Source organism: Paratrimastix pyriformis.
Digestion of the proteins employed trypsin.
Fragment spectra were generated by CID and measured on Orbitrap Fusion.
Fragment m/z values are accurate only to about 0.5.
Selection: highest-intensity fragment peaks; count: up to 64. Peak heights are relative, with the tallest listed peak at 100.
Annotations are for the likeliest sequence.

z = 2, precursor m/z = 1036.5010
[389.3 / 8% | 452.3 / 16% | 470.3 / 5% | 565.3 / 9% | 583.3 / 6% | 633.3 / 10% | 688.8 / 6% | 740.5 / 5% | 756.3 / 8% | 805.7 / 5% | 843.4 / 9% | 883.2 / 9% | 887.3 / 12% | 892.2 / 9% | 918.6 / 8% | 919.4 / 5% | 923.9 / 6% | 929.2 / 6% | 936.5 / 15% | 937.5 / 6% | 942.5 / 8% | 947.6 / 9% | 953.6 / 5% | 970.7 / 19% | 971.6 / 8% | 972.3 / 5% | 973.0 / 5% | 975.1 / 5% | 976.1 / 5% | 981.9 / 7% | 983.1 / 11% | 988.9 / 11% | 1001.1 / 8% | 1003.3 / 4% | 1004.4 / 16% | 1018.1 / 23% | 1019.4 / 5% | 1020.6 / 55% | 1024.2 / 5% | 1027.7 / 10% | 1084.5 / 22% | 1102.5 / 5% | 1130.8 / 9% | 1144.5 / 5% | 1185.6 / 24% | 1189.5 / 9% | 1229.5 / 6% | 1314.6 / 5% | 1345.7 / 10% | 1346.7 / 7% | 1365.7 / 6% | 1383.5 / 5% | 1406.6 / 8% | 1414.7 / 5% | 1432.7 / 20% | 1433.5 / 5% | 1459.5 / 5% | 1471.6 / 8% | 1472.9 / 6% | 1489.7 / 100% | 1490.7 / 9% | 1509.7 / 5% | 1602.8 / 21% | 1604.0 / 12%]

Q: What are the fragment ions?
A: 389.3 (y3+); 633.3 (y5+); 883.2 (y7+); 1084.5 (y9+); 1185.6 (y10+); 1345.7 (y11+); 1432.7 (y12+); 1489.7 (y13+); 1602.8 (y14+); 936.5 (y17++); 470.3 (b5+); 583.3 (b6+); 1102.5 (b11+); 1189.5 (b12+); 953.6 (y8-NH3+); 1414.7 (y12-H2O+); 452.3 (b5-H2O+); 565.3 (b6-H2O+); 887.3 (y16++ or b9+); 970.7 (y8+ or b10-H2O+); 1027.7 (parent-H2O++); 1346.7 (y11+ M+1); 1433.5 (y12+ M+1); 1490.7 (y13+ M+1)

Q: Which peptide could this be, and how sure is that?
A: LSVGLIGSC[Carbamidomethyl]TNSSYEDLTR
Assignment confidence: confident
Also possible: none

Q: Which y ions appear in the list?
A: y3, y5, y7, y9, y10, y11, y12, y13, y14 and y17.

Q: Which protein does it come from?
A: Aconitate hydratase, mitochondrial (PAPYR_5378, A0ABQ8UQ67), residues 356 to 374; the same sequence is also encoded elsewhere (other genes: 1).

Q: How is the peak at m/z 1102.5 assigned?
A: m/z 1102.5 represents b11+, namely the first 11 residues (LSVGLIGSCTN), charge 1+.

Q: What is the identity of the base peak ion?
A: What appears at m/z 1489.7 is y13+, namely the last 13 residues (GSCTNSSYEDLTR), charge 1+.